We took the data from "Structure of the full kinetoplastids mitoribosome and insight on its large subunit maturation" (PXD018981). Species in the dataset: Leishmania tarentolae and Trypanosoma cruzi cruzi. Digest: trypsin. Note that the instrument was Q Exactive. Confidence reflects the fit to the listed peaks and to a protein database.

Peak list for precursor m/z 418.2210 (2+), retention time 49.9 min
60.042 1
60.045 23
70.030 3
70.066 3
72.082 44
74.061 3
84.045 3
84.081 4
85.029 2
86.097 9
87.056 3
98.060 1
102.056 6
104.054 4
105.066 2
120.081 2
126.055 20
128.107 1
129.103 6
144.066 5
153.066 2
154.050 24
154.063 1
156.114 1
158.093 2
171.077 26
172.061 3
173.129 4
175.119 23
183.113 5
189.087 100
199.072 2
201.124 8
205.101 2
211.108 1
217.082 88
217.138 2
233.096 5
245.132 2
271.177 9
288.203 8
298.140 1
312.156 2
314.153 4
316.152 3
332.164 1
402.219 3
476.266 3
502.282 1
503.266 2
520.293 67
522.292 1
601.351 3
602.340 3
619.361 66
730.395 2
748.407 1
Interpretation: SEVTMIR (tentative); SEVTMLR (tentative)
Mass alone cannot separate the I and L versions.
Observed mass: 834.427 Da
Marked peaks under the best match:
189.087: a2
217.082: b2
520.293: y4
619.361: y5
72.082: imm. V
175.119: y1
60.045: a1
271.177: y2-17
86.097: imm. L/I
288.203: y2
201.124: internal VT
102.056: imm. E
183.113: internal VT-18
233.096: internal TM
314.153: internal VTM-18
173.129: internal VT-28
104.054: imm. M
601.351: y5-18
84.045: imm. E-18
74.061: imm. T
402.219: y3-17
316.152: b3
602.340: y5-17
730.395: y6-18
199.072: b2-18
503.266: y4-17
158.093: y1-17
217.138: internal MI-28
245.132: internal MI
205.101: internal TM-28
332.164: internal VTM
748.407: y6
298.140: b3-18
502.282: y4-18